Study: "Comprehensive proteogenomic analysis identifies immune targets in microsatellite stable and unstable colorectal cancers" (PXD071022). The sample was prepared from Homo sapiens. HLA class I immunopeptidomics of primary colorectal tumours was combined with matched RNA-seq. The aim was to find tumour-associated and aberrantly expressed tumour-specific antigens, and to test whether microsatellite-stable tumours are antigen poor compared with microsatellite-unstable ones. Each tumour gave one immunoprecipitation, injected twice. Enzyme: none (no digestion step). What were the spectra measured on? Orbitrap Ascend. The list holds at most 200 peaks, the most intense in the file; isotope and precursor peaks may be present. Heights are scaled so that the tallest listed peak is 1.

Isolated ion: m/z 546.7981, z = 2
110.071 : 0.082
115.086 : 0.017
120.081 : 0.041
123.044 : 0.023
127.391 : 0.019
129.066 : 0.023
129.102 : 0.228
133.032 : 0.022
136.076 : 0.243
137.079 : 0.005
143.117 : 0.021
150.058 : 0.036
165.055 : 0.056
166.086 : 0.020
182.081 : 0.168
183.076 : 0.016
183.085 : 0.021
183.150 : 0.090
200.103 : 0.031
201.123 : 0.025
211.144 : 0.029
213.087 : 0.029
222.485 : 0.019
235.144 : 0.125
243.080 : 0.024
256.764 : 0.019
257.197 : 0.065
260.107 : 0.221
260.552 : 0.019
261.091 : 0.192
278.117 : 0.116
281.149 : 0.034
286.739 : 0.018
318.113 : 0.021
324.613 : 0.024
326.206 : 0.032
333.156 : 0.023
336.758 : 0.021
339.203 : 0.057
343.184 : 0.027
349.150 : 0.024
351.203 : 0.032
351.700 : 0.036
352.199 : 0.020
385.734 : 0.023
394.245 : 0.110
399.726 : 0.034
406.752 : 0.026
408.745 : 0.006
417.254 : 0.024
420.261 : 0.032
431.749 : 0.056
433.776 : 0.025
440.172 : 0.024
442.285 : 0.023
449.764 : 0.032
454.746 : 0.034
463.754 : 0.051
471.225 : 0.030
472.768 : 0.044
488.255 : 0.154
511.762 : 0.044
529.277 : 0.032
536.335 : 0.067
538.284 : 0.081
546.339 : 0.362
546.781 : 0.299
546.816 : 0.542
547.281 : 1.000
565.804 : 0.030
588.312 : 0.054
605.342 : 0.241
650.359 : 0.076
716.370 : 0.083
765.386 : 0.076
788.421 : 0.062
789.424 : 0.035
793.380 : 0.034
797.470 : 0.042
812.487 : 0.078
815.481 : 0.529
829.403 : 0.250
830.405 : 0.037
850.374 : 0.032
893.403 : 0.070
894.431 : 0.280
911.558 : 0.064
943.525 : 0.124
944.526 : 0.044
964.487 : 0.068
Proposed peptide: KKYGQPIQM
Assignment confidence: firm
Chemical formula: C49H81N13O13S | Bond coverage: 7 of 8 | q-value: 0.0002 | Observed mass: 1091.582 Da | Residues the ladder does not order: G4-Q5
Peak annotations: Y immonium at 136.076; Y immonium M+1 at 137.079; y1 at 150.058; b2 at 257.197; y2-18 at 260.107; y2-17 at 261.091; y2 at 278.117; internal QPI at 339.203; b6-17^2 at 343.184; internal YGQ at 349.150; b6^2 at 351.700; b6^2 M+1 at 352.199; b7-17^2 at 399.726; b3 at 420.261; b8-17^2 at 463.754; y4-17 at 471.225; y4 at 488.255; precursor-17^2 at 538.284; b5-17 at 588.312; b5 at 605.342; b7-18 at 797.470; b7 at 815.481; b8 at 943.525; b8 M+1 at 944.526; y8 at 964.487